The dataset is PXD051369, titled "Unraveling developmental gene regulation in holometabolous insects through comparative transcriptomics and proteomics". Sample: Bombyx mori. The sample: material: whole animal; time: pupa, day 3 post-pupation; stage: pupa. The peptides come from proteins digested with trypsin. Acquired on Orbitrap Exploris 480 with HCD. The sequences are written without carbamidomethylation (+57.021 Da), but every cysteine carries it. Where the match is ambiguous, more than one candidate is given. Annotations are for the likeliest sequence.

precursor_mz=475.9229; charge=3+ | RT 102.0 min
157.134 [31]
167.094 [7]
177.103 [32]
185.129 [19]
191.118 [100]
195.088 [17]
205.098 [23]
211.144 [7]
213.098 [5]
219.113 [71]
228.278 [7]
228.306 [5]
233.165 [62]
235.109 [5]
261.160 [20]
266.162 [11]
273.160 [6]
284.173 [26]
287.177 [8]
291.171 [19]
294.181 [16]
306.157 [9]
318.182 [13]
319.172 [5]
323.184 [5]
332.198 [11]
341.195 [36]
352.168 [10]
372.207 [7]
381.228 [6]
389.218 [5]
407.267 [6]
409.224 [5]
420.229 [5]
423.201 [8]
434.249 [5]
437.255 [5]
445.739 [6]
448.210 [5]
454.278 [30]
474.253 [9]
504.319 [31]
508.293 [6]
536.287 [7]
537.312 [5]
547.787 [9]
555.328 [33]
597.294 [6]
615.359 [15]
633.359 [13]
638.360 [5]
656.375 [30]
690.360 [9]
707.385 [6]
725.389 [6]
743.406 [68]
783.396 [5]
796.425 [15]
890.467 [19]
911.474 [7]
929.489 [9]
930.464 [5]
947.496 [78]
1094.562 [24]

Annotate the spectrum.
y2 +HK 284.173; y3 +G 341.195; y4 +L 454.278; y5 +T 555.328; y6 +T 656.375; y7 +S 743.406; y7++ 372.207; y8 +F 890.467; y8++ 445.739; y9 +G 947.496; y9++ 474.253; y10 +F 1094.562; y10++ 547.787; b2 +FA 219.113; b3 +L 332.198; b5 +FG 536.287; y2-H2O 266.162; y3-H2O 323.184; y4-NH3 437.255; y5-H2O 537.312; y6-H2O 638.360; y7-H2O 725.389; y9-H2O 929.489; y9-NH3 930.464; a2 191.118; a5 508.293; internal AL-CO 157.134; internal GH-CO 167.094; internal FG-CO 177.103; internal AL 185.129; internal GH 195.088; internal FG 205.098; internal LF-CO 233.165; internal FS 235.109; internal LF 261.160; internal LFG 318.182; internal FGF 352.168; internal ALFG 389.218; internal TLGH 409.224

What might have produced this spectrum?
FALFGFSTTLGHK, probability 99%

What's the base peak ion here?
At m/z 191.118: a2, corresponding to the first 2 residues (FA), charge 1+, minus CO.

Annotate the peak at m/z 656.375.
m/z 656.375, ion y6, the last 6 residues (TTLGHK), charge 1+.

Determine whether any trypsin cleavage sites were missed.
No missed cleavages.

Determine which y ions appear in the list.
y2, y3, y4, y5, y6, y7, y8, y9 and y10.